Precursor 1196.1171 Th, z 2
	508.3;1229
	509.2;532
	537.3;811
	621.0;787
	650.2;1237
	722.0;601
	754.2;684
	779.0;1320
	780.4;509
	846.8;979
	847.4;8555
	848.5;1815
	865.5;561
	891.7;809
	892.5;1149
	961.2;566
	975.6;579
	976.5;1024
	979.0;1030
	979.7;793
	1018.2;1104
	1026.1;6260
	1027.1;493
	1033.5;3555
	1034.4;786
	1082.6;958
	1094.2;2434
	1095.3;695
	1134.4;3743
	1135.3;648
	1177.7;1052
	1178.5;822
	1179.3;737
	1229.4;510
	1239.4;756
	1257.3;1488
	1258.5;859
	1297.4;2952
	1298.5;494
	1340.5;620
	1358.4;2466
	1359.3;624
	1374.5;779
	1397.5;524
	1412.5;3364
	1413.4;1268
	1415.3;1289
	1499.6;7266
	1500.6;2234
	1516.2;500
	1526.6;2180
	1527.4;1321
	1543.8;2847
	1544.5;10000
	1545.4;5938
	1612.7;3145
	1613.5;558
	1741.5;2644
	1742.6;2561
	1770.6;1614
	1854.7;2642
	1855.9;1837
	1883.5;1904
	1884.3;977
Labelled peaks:
  508.3 y4
  621.0 y5
  847.4 y7
  976.5 y8
  1033.5 y9
  1134.4 y10
  1297.4 y11
  1412.5 y12
  1499.6 y13
  1612.7 y14
  1741.5 y15
  1854.7 y16
  1026.1 y18++
  1082.6 y19++
  537.3 b6
  650.2 b7
  779.0 b8
  892.5 b9
  1094.2 b11
  1257.3 b12
  1358.4 b13
  1415.3 b14
  1544.5 b15
  1770.6 b17
  1883.5 b18
  1239.4 b12-H2O
  1340.5 b13-H2O
  1397.5 b14-H2O
  1526.6 b15-H2O
  1229.4 a12
  848.5 y7 iso1
  1034.4 y9 iso1
  1095.3 b11 iso1
  1135.3 y10 iso1
  1298.5 y11 iso1
  1359.3 b13 iso1
  1413.4 y12 iso1
  1500.6 y13 iso1
  1545.4 b15 iso1
  1613.5 y14 iso1
  1742.6 y15 iso1
  1884.3 b18 iso1
Putative peptide: GLGLPVIEISDYTGEPELFEGR (90%)
Modified residues: none | Molecular formula: C108H167N25O36 | Calculated mass: 2390.2006 Da | Intensity explained: 83% | Cleavages seen: 14 of 21 | From protein: Bifunctional purine biosynthesis protein PurH (purH, B2URE6) | Taxon: Akkermansia muciniphila

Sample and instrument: Species: Akkermansia muciniphila ATCC BAA-835. Experimental condition: strain: Muc T (ATCC BAA-835); material: cells; genotype: wild type; medium: basal medium with 0.5% purified mucin; time: 15 h. Digested with trypsin. For these measurements the instrument was LTQ Orbitrap and fragmentation was done by CID. Fragment masses are of low resolution, good to about 0.5 m/z.